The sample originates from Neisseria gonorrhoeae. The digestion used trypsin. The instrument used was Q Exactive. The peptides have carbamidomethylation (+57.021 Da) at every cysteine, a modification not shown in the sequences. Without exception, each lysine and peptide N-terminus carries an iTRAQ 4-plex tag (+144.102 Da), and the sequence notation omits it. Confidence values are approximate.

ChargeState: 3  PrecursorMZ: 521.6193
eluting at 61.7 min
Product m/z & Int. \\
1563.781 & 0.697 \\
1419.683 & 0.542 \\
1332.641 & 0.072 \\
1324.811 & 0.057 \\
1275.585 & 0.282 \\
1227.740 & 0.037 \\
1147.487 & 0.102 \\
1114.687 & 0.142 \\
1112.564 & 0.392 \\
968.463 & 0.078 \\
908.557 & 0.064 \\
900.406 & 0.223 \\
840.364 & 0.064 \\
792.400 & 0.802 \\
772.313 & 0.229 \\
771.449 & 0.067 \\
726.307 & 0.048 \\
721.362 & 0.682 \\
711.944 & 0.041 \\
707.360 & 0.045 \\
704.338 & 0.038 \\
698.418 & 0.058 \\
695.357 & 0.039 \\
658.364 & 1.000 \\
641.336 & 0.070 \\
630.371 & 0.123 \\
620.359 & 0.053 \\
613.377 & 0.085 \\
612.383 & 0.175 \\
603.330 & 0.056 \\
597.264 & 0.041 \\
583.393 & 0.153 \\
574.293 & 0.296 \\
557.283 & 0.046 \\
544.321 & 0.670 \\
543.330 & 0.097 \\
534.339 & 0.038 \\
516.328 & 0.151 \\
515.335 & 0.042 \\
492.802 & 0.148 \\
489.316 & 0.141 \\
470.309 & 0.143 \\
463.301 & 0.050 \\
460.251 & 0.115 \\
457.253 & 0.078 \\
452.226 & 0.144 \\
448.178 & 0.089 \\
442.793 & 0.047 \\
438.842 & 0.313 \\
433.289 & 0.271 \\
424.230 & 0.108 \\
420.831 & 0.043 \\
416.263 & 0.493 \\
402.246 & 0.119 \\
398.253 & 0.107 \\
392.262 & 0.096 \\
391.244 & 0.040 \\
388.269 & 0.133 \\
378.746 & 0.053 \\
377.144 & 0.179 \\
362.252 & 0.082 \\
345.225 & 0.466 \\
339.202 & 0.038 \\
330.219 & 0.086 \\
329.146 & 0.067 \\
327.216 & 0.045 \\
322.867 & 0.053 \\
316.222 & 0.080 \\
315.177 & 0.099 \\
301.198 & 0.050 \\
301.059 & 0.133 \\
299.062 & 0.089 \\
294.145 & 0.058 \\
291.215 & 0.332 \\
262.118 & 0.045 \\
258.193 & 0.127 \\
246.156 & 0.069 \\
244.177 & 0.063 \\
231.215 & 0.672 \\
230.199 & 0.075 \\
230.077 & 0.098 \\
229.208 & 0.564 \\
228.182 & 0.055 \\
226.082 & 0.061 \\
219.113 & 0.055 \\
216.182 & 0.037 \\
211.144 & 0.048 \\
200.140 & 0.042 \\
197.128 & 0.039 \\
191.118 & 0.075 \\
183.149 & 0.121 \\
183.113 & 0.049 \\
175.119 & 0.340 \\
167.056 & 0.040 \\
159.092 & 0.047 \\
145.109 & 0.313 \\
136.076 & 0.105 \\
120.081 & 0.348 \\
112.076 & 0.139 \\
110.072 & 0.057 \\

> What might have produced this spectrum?
* LSAQNIAFNDVAR - secure

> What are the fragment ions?
120.08 [imm(F)], 145.11 [intact tag], 175.12 [y1], 230.20 [a1], 246.16 [y2], 258.19 [b1], 327.22 [b2-H2O], 329.15 [int(NDV)], 345.23 [b2], 377.14 [int(FND)], 388.27 [a3], 398.25 [b3-H2O], 416.26 [b3], 460.25 [y4], 516.33 [a4], 544.32 [b4], 574.29 [y5], 630.37 [a5], 641.34 [b5-NH3], 658.36 [b5], 704.34 [y6-NH3], 721.36 [y6], 771.45 [b6], 792.40 [y7]

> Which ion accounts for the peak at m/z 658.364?
For m/z 658.364, the assignment is b5: the first 5 residues (LSAQN), charge 1+.

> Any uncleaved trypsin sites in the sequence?
No.

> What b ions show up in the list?
b1, b2, b3, b4, b5 and b6.